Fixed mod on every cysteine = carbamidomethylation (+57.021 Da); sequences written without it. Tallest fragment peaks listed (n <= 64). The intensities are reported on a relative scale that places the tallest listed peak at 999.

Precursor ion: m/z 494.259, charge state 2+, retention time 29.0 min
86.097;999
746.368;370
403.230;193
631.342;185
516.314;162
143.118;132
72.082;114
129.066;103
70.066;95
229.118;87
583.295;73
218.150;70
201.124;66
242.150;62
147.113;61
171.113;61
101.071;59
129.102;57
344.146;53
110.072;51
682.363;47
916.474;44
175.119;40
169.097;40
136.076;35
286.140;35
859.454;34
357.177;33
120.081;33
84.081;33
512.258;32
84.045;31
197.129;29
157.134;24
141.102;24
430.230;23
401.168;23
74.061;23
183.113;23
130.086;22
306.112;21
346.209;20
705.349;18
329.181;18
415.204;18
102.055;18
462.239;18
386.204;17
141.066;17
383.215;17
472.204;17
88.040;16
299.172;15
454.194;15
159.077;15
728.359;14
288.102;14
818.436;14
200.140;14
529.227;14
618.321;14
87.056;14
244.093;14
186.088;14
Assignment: AGLN(+0.98)DLGQAK (confident)
Monoisotopic mass: 986.5033 Da | Share of listed intensity explained: 78% | Bonds covered: 9 of 9 | Species: Cupriavidus necator | Neutral mass: 986.503 Da
Fragment assignments:
147.113 → y1 +K
218.150 → y2 +A
346.209 → y3 +Q
403.230 → y4 +G
516.314 → y5 +L
631.342 → y6 +D
746.368 → y7 +N(+0.98)
859.454 → y8 +L
430.230 → y8++
916.474 → y9 +G
129.066 → b2 +AG
242.150 → b3 +L
357.177 → b4 +N(+0.98)
472.204 → b5 +D
129.102 → y1-H2O
130.086 → y1-NH3
200.140 → y2-H2O
201.124 → y2-NH3
329.181 → y3-NH3
386.204 → y4-NH3
728.359 → y7-H2O
454.194 → b5-H2O
101.071 → a2
143.118 → GL-CO internal
171.113 → GL internal
186.088 → GQ internal
229.118 → LN(+0.98) internal
286.140 → GLN(+0.98) internal
299.172 → LGQ internal
344.146 → LN(+0.98)D internal
401.168 → GLN(+0.98)D internal
84.045 → imm(Q-NH3)
84.081 → imm(K-NH3)
86.097 → imm(L/I)
88.040 → imm(D)

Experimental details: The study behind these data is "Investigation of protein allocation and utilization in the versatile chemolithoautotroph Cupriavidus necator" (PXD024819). Sample: Cupriavidus necator H16. Conditions of this sample: strain: H16 (DSM 428); genome: GCA_000009285.2; material: whole cells; setting: chemostat steady state; medium: minimal medium, ammonium limitation (fructose carbon source); dilution rate: 0.20 per hour. The protein sample was treated with trypsin for digestion. Instrument: Q Exactive HF (fragmentation by HCD).